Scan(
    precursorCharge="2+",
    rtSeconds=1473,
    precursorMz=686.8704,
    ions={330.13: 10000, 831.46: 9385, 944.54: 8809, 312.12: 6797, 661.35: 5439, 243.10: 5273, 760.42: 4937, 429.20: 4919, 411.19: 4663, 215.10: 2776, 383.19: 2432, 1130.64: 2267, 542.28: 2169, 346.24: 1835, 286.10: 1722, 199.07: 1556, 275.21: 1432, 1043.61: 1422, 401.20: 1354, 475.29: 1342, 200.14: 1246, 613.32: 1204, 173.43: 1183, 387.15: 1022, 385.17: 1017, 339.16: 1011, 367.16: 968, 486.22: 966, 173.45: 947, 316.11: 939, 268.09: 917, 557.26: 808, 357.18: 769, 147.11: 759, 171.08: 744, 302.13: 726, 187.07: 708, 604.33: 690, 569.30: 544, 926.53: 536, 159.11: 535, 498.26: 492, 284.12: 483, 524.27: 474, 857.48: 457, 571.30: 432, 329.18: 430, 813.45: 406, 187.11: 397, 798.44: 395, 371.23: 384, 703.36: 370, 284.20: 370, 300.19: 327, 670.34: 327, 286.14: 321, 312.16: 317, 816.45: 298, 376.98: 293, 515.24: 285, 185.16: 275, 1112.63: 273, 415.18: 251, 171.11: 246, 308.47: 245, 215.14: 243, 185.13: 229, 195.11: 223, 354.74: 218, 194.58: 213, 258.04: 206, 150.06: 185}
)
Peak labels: 147.11: y1 +K, 275.21: y2 +K, 346.24: y3 +A, 475.29: y4 +E, 604.33: y5 +E, 661.35: y6 +G, 760.42: y7 +V, 831.46: y8 +A, 944.54: y9 +L, 1043.61: y10 +V, 1130.64: y11 +S, 243.10: b2 +[+26.0157]-TD, 330.13: b3 +S, 429.20: b4 +V, 542.28: b5 +L, 613.32: b6 +A, 926.53: y9-H2O, 1112.63: y11-H2O, 312.12: b3-H2O, 411.19: b4-H2O, 524.27: b5-H2O, 215.10: a2, 302.13: a3, 401.20: a4, 159.11: internal SV-CO, 171.11: internal AV, 185.13: internal LA, 187.07: internal GE, 187.11: internal SV, 200.14: internal AK, 284.20: internal VLA, 286.14: internal VGE, 300.19: internal SVL, 316.11: internal GEE, 329.18: internal EAK, 357.18: internal AVGE, 371.23: internal SVLA, 415.18: internal VGEE
Best match: [+26.0157]-TDSVLAVGEEAKK
ID confidence: probable, 90%
Lower-ranked matches: none
Explained intensity: 80%; Bonds covered: 11 of 12; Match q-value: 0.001; From protein: Cell shape-determining protein MreB (mreB1, Q18CM0); Position in protein: 38-50; Taxon: Clostridioides difficile; Neutral mass: 1371.726 Da; Residues the ladder does not order: T1-D2

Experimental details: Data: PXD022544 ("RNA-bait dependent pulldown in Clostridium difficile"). Sample: Clostridioides difficile 630. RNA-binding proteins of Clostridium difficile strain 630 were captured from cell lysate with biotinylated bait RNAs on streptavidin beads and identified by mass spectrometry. Experimental condition: strain: 630; material: cell lysate; extract: RNA-bait pull-down eluate (streptavidin beads). The protein sample was treated with trypsin for digestion. The fragmentation method was HCD, and the measurements were made on Orbitrap Fusion.